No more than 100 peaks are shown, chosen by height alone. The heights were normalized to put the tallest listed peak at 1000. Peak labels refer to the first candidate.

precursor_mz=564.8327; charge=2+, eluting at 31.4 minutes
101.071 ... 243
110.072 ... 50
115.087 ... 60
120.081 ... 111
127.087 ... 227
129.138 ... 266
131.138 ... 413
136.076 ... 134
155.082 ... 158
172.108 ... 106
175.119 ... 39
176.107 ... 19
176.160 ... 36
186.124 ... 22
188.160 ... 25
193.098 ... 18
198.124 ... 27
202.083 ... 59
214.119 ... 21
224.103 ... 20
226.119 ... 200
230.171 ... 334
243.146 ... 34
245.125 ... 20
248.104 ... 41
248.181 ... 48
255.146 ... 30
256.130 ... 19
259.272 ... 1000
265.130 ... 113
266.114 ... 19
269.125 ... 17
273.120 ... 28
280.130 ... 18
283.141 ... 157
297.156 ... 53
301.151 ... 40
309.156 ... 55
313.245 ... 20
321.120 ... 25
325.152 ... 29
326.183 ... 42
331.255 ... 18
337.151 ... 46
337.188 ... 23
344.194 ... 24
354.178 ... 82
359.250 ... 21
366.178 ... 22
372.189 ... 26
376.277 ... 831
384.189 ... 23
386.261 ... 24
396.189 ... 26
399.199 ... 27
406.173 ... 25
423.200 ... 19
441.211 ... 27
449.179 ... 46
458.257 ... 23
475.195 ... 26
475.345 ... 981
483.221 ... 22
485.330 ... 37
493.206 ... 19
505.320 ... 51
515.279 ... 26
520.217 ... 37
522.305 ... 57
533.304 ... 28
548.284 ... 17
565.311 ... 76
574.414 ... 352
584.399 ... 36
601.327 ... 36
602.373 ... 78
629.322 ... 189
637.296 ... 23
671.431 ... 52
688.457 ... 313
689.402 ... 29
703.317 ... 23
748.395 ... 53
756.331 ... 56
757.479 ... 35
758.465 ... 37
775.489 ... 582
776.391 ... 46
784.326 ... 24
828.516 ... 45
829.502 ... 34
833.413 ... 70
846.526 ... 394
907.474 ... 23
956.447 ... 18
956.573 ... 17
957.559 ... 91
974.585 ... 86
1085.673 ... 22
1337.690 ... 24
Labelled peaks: 376.28 (y1 +K(tmt)), 475.35 (y2 +V), 574.41 (y3 +V), 688.46 (y4 +N), 775.49 (y5 +S), 846.53 (y6 +A), 974.59 (y7 +Q), 155.08 (b2 +GP), 283.14 (b3 +Q), 354.18 (b4 +A), 441.21 (b5 +S), 359.25 (y1-NH3), 671.43 (y4-NH3), 757.48 (y5-H2O), 758.47 (y5-NH3), 828.52 (y6-H2O), 829.50 (y6-NH3), 956.57 (y7-H2O), 957.56 (y7-NH3), 265.13 (b3-H2O), 266.11 (b3-NH3), 337.15 (b4-NH3), 423.20 (b5-H2O), 637.30 (b7-NH3), 255.15 (a3), 326.18 (a4), 186.12 (internal NV-CO), 198.12 (internal PQ-CO), 202.08 (internal SN), 214.12 (internal NV), 226.12 (internal PQ), 273.12 (internal ASN), 297.16 (internal PQA), 301.15 (internal SNV), 372.19 (internal ASNV), 384.19 (internal PQAS), 101.07 (Q immonium), 230.17 (cleaved tag), 129.14 (tag reporter), 131.14 (tag reporter)
Peptide candidates:
1. GPQASNVVK(tmt), probability 99%
PTMs: a TMT 6/10/11-plex tag on K9; Elemental formula: C46[13C]4H86N13[15N]O15; Mass error: +0.6 ppm; Cleavages seen: 7 of 8; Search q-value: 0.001; Taxon: Bacillus subtilis

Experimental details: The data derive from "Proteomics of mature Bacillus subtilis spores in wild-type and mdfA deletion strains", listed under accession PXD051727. Organism of origin: Bacillus subtilis PY79. Conditions of this sample: strain: PY79; material: mature spores; extract: high pH reversed-phase peptide fraction; fraction: 2. The enzyme used for digestion was trypsin. Instrument = Orbitrap Fusion.